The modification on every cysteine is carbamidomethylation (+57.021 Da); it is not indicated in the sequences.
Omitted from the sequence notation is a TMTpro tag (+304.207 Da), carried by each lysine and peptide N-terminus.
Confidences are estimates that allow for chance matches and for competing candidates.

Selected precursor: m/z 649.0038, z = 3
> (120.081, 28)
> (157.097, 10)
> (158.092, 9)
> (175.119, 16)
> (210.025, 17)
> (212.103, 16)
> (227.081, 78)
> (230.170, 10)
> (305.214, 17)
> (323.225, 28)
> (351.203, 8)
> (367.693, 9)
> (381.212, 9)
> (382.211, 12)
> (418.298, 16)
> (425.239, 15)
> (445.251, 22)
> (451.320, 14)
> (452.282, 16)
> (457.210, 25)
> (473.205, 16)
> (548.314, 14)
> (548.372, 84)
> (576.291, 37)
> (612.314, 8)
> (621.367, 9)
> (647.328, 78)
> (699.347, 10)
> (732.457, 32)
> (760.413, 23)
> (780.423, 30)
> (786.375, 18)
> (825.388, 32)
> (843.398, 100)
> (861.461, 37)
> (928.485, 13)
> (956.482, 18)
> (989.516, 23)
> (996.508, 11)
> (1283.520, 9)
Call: FCSSGLQTIAMAAQR
Reliability: 99%
Lower-ranked matches: n/a
Calculated monoisotopic mass: 1943.9882 Da | Mass error: +0.7 ppm | Cleavages seen: 12 of 14 | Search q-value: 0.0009 | Order not fixed by the main ion series: A12-Q14
Fragment matches:
175.119 → y1+
445.251 → y4+
576.291 → y5+
647.328 → y6+
760.413 → y7+
861.461 → y8+
989.516 → y9+
452.282 → b1+
612.314 → b2+
699.347 → b3+
786.375 → b4+
843.398 → b5+
956.482 → b6+
158.092 → y1-NH3+
825.388 → b5-H2O+
928.485 → a6+
120.081 → imm(F)
305.214 → tag ion

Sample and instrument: Digestion enzyme: trypsin. Instrument | Orbitrap Exploris 480. These are deconvoluted peaks, so an ion of higher charge, the precursor included, can appear at its 1+ m/z.